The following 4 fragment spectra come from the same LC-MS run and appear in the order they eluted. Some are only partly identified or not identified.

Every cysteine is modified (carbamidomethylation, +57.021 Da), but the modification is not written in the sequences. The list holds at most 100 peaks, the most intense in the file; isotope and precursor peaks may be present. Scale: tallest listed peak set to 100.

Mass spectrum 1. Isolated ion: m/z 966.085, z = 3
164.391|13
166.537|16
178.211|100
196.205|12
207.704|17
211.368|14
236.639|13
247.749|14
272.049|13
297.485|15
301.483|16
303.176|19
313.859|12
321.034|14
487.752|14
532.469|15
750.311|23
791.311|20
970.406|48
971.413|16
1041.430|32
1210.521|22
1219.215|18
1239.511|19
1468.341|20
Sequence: AAVGQNDAMQREDYSAFAGYTCADQR selected as M+1 [weak]
Peak assignments:
y2	303.18
y6	750.31
y9	1041.43
b23(2+)	1239.51

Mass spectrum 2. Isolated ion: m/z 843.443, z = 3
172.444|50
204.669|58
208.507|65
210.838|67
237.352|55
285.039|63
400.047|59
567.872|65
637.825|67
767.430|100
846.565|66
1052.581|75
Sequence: FLDRNLSGSANVTTGQVYSSVIAK selected as M+1 [weak]
Peak assignments:
b12(2+)	637.83
y7	767.43

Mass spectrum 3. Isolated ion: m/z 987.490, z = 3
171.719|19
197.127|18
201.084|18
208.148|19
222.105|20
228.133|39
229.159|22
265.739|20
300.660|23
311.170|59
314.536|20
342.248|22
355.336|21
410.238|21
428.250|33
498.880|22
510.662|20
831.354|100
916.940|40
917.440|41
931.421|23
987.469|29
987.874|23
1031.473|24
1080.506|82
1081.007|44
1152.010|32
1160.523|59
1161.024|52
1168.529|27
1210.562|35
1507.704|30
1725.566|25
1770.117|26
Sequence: INTVLVCPTEPVEPELHTVPGDENSGR selected as M+1 [strong]
Peak assignments:
int. PV	197.13
b2	228.13
b3-H2O	311.17
b4-H2O	410.24
b4	428.25
y8	831.35
y17(2+)	916.94
y17(2+) iso1	917.44
y10	1031.47
y20(2+)	1080.51
y20(2+) iso1	1081.01
y21-NH3(2+)	1152.01
y21(2+)	1160.52
y21(2+) iso1	1161.02
y11	1168.53
y14	1507.70

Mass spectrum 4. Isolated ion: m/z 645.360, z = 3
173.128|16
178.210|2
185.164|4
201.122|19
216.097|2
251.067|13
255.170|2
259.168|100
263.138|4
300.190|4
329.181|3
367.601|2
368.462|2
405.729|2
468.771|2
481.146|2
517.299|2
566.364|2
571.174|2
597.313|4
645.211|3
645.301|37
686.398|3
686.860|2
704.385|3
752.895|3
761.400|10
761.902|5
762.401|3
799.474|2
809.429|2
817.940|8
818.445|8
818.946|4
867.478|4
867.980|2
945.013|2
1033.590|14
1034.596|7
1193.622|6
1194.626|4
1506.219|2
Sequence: SLVLNTLCPHLARPVPF [very strong]
Termini: one end was not made by the enzyme
Peak assignments:
a2	173.13
b2	201.12
int. NT	216.10
y2	263.14
b3	300.19
int. LNT	329.18
y8(2+)	468.77
y9(2+)	517.30
y10(2+)	597.31
y6	686.40
y12(2+)	704.39
y13-NH3(2+)	752.90
y13(2+)	761.40
y13(2+) iso1	761.90
y13(2+) iso2	762.40
y7	799.47
y14-NH3(2+)	809.43
y14(2+)	817.94
y14(2+) iso1	818.45
y14(2+) iso2	818.95
y15(2+)	867.48
y15(2+) iso1	867.98
y9	1033.59
y9 iso1	1034.60
y10	1193.62
y10 iso1	1194.63

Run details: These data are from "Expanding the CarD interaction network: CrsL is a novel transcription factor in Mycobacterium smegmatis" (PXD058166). Organism(s): Mycolicibacterium smegmatis. The sample: material: cells; genotype: wild type (untagged); time: stationary phase (24 h); medium: Middlebrook 7H9 with 0.2% glycerol and 0.05% Tween 80; extract: anti-FLAG immunoprecipitation eluate. Protease: trypsin. MS instrument: Orbitrap Fusion Lumos | fragmentation: HCD.